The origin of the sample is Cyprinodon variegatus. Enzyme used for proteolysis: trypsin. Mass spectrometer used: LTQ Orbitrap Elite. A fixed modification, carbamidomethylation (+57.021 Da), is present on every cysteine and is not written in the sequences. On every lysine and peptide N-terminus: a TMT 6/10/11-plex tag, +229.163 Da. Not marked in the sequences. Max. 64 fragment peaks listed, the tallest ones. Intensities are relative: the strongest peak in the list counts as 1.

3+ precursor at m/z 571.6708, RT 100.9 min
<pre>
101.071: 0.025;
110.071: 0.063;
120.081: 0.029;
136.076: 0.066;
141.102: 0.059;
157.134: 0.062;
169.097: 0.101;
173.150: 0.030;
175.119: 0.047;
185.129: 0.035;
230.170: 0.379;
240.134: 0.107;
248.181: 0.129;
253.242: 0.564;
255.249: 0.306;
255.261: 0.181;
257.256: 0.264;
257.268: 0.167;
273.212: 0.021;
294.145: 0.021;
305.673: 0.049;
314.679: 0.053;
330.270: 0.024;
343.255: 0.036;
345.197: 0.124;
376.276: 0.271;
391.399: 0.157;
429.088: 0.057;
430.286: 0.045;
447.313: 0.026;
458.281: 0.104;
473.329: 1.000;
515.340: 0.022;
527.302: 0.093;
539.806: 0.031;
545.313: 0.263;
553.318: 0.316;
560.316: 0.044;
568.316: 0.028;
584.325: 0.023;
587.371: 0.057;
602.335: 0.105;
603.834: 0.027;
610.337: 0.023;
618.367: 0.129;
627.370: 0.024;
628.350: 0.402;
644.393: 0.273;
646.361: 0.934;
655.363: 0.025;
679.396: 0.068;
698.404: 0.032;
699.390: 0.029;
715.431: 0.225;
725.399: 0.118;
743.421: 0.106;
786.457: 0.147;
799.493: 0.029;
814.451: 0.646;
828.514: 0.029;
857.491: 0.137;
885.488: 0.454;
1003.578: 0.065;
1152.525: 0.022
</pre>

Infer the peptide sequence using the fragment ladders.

With a charge of 3+, the precursor at m/z 571.6708 amounts to 1711.991 Da as a neutral molecule.

In the y series, reading runs from the C-terminus and begins at water plus a proton (19.018):
y1 376.276: +357.258 = K(+229.16)
y2 473.329: +97.053 = P
y3 587.371: +114.042 = N
y4 644.393: +57.022 = G
y5 715.431: +71.038 = A
y6 828.514: +113.083 = L/I
Remaining mass between the last y ion and MH+: 884.48 = an unassigned stretch

With a proton (1.007) as the starting point, the b ladder from the N-terminus reads:
b1 345.197: +344.190 = D with the terminal +229.16
b2 458.281: +113.084 = L/I
b3 545.313: +87.032 = S
b4 646.361: +101.048 = T
b5 743.421: +97.060 = P
b6 814.451: +71.030 = A
b7 885.488: +71.037 = A

The matched sequence, DLSTPAAIAGNPK, has a theoretical mass of 1711.987 Da. Note that the steps do not separate L from I.

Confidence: confident
Fragment matches: 473.329 y2, 646.361 b4, 814.451 b6, 885.488 b7, 628.350 b4-H2O, 230.170 cleaved tag, 644.393 y4, 376.276 y1, 545.313 b3, 715.431 y5, 786.457 a6, 857.491 a7, 618.367 a4, 345.197 b1, 725.399 b5-H2O, 240.134 internal PAA, 743.421 b5, 458.281 b2, 169.097 internal PA, 527.302 b3-H2O, 157.134 internal AI-CO, 141.102 internal PA-CO, 587.371 y3, 430.286 a2, 185.129 internal AI, 698.404 y5-NH3, 828.514 y6, 627.370 y4-NH3